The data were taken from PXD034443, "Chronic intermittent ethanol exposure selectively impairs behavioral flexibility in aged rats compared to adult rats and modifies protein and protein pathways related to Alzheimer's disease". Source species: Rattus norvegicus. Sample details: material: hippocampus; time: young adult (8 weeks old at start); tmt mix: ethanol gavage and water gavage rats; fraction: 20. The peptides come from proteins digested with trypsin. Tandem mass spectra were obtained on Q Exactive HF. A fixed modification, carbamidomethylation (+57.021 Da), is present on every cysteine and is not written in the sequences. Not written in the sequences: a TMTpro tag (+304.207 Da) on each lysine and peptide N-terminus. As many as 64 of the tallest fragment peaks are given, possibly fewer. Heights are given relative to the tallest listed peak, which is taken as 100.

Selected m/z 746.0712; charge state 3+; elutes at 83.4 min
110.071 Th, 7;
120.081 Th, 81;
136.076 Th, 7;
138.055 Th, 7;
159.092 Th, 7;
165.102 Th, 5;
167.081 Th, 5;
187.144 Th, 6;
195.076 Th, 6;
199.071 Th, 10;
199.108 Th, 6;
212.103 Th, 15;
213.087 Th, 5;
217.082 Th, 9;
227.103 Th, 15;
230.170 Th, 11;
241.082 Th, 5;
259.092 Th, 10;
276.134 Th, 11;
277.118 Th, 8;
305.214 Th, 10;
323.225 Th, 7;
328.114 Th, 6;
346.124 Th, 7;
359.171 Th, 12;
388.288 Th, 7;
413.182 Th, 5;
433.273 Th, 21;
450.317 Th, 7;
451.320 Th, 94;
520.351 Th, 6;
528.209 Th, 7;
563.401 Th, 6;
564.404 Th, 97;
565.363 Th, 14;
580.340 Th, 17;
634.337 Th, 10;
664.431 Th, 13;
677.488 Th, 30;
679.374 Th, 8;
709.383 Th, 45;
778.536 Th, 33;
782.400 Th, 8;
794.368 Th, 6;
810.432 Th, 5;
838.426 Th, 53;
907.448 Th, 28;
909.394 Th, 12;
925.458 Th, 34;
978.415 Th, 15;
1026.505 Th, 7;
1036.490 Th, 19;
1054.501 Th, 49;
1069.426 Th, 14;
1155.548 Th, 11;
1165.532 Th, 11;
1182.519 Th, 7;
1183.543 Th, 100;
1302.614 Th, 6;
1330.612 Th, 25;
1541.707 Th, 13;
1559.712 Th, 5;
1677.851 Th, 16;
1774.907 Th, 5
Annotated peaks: 451.320 (y1 +K), 564.404 (y2 +L), 677.488 (y3 +L), 778.536 (y4 +T), 433.273 (b1 +Q), 580.340 (b2 +F), 709.383 (b3 +E), 838.426 (b4 +E), 925.458 (b5 +S), 1054.501 (b6 +E), 1183.543 (b7 +E), 1330.612 (b8 +F), 1559.712 (b10 +QT), 907.448 (b5-H2O), 1036.490 (b6-H2O), 1165.532 (b7-H2O), 1541.707 (b10-H2O), 810.432 (a4), 1026.505 (a6), 1155.548 (a7), 1302.614 (a8), 199.071 (int ES-H2O), 217.082 (int ES), 241.082 (int EE-H2O), 259.092 (int EE), 276.134 (int FQ), 277.118 (int FE), 328.114 (int EES-H2O), 346.124 (int EES), 120.081 (Imm-F), 305.214 (whole tag)
Match: QFEESEEFQTLLK, 99%
Chemical formula: C89[13C]14H160N18[15N]4O32
Precursor error: -0.1 ppm
Matched intensity: 75%
Bond coverage: 12 of 12
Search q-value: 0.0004
Protein: BMP/retinoic acid-inducible neural-specific protein 2 (Brinp2, Q8K1M8)
Neutral mass: 2235.192 Da
Order not shown by the fragments: none
Probably co-isolated: EEACDCLFEIVNK (3+, m/z 745.71): 565.363 (y2), 634.337 (b3), 664.431 (y3), 794.368 (b4), 909.394 (b5), 1069.426 (b6)